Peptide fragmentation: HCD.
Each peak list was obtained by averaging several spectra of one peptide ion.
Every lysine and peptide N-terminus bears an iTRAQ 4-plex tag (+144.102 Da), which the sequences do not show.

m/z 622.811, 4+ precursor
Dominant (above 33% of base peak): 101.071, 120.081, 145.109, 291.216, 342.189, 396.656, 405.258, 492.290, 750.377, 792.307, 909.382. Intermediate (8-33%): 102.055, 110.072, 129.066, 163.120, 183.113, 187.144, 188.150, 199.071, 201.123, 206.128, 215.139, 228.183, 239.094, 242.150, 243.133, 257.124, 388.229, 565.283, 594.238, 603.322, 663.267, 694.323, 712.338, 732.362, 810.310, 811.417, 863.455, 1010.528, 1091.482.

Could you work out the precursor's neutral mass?
2487.215 Da, i.e. (m/z − 1.00728) × 4.

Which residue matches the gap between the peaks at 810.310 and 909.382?
Subtraction gives 99.072, which matches the residue mass of valine (V) (99.068).

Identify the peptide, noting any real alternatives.
AGS[Phospho]PGSEVVTLQQFLEESNK (0.99)

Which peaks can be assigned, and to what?
b3-H3PO4 at 342.189, immonium F at 120.081, y1 at 291.216, y3 at 492.290, y5 at 750.377, b7-H2O at 792.307, tag ion at 145.109, y2 at 405.258, b8 at 909.382, immonium Q at 101.071, b6-H2O at 663.267, immonium E at 102.055, a1 at 188.150, b7-H3PO4 at 712.338, y7 at 1010.528, int TL-CO at 187.144, int QQ at 257.124, b7 at 810.310, int LQ at 242.150, y6 at 863.455, b5 at 594.238, y4-H2O at 603.322, y5-H2O at 732.362, int TL at 215.139, int VT at 201.123, int VT-H2O at 183.113, b10-H2O at 1091.482, int LE at 243.133, b8-H3PO4 at 811.417, y2-NH3 at 388.229

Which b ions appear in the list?
b5, b7 and b8.

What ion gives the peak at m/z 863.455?
The ion at m/z 863.455 is y6, corresponding to the last 6 residues (LEESNK), charge 1+.